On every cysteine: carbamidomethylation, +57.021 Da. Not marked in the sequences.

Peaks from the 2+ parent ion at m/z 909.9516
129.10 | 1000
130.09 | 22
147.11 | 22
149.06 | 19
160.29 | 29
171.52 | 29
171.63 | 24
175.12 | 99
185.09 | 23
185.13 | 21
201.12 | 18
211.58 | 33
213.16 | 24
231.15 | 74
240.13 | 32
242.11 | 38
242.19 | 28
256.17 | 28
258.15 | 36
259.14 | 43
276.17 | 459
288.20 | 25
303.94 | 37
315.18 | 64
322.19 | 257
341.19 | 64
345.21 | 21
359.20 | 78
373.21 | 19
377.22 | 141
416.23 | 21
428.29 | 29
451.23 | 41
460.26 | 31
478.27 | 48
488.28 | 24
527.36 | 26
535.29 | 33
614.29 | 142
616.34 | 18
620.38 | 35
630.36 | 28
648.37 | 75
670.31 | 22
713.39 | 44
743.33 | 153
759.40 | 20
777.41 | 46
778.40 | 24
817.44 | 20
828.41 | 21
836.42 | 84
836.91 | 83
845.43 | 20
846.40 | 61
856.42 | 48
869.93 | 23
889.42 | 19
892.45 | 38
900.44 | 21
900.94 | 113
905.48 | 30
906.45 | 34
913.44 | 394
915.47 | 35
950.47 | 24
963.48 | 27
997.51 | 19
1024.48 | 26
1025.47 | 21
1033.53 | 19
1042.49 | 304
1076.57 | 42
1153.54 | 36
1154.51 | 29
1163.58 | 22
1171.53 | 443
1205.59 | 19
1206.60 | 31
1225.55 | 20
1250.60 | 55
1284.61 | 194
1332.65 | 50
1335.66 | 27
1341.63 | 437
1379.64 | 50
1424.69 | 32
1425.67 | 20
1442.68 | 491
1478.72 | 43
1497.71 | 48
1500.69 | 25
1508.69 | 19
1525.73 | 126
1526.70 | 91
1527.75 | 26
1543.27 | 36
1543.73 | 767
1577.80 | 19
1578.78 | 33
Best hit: FKTTGLEEGIEYEFR
Confidence: 99%
Other possibilities: none
Elemental formula: C83H123N19O27; Error: +2.8 ppm; Share of listed intensity explained: 65%; Cleavages seen: 14 of 14; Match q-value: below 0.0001; Organism: Mus musculus; Residues whose order the peaks leave open: none
Peaks accounted for: 175.12 [y1], 322.19 [y2], 451.23 [y3], 614.29 [y4], 743.33 [y5], 856.42 [y6], 913.44 [y7], 1042.49 [y8], 1171.53 [y9], 1284.61 [y10], 1341.63 [y11], 1442.68 [y12], 1543.73 [y13], 836.42 [y14++], 276.17 [b2], 377.22 [b3], 478.27 [b4], 535.29 [b5], 648.37 [b6], 777.41 [b7], 906.45 [b8], 963.48 [b9], 1076.57 [b10], 1497.71 [b13], 1024.48 [y8-H2O], 1025.47 [y8-NH3], 1154.51 [y9-NH3], 1424.69 [y12-H2O], 1425.67 [y12-NH3], 1525.73 [y13-H2O], 1526.70 [y13-NH3], 259.14 [b2-NH3], 460.26 [b4-H2O], 630.36 [b6-H2O], 759.40 [b7-H2O], 889.42 [b8-NH3], 620.38 [a6], 900.94 [precursor-H2O++], 373.21 [int. TTGL]

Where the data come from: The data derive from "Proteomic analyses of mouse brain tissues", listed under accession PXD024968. Taxon: Mus musculus. Digestion of the proteins employed trypsin. Measured on Q Exactive HF (HCD).